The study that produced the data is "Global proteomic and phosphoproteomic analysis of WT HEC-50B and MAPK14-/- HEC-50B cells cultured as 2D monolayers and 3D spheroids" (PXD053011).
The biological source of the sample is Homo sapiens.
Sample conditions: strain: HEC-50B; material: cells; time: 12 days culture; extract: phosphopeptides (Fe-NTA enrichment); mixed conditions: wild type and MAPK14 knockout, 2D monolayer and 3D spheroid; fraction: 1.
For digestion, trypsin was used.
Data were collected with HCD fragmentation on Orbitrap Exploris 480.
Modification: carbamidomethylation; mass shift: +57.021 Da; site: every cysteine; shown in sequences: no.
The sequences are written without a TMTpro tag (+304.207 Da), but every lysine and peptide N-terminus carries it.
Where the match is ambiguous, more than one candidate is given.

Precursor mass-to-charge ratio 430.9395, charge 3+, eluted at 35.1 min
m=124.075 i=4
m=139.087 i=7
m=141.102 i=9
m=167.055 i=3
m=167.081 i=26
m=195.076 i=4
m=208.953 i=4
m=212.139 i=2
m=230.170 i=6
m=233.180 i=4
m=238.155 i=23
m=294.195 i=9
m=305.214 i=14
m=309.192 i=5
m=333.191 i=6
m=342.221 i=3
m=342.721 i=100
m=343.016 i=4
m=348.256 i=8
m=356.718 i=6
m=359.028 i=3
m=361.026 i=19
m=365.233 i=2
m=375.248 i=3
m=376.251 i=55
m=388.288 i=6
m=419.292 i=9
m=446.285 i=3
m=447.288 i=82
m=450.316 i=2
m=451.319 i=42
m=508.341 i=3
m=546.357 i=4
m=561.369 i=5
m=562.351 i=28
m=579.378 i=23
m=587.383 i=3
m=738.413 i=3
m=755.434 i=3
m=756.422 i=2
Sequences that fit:
1. AAPAPQK - 75%
2. other - 25%
Observed mass: 1289.797 Da
What each peak is: tag ion 305.214 | a1 348.256 | b1 376.251 | a2 419.292 | b2 447.288 | y1 451.319 | y2-H2O 561.369 | y2-NH3 562.351 | y2 579.378